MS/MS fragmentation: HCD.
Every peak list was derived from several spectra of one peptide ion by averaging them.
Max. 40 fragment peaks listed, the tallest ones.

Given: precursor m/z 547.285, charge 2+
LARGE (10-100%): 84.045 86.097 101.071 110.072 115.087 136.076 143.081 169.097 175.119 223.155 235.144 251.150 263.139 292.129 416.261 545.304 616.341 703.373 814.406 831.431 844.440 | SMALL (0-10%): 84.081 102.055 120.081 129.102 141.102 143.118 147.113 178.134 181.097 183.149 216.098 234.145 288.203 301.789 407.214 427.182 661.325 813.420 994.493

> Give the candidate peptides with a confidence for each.
  VYQSAEQLR (0.99)

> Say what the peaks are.
y(1): 175.119
y(2): 288.203
y(3): 416.261
y(4): 545.304
y(5): 616.341
y(6): 703.373
y(7): 831.431
y(8): 994.493
b(2): 263.139
y(7)-H2O: 813.420
y(7)-NH3: 814.406
y(7)-H2O 2+: 407.214
a(2): 235.144
QS internal: 216.098
YQ internal: 292.129
immonium E-H2O: 84.045
immonium L/I: 86.097
immonium Q: 101.071
immonium E: 102.055
immonium Y: 136.076

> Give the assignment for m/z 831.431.
m/z 831.431 is assigned as y(7), that is, the last 7 residues (QSAEQLR), charge 1+.

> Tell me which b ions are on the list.
b2.

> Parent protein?
Glucose-1-phosphatase (agp, P19926), residues 362 to 370.

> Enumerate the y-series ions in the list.
y1, y2, y3, y4, y5, y6, y7 and y8.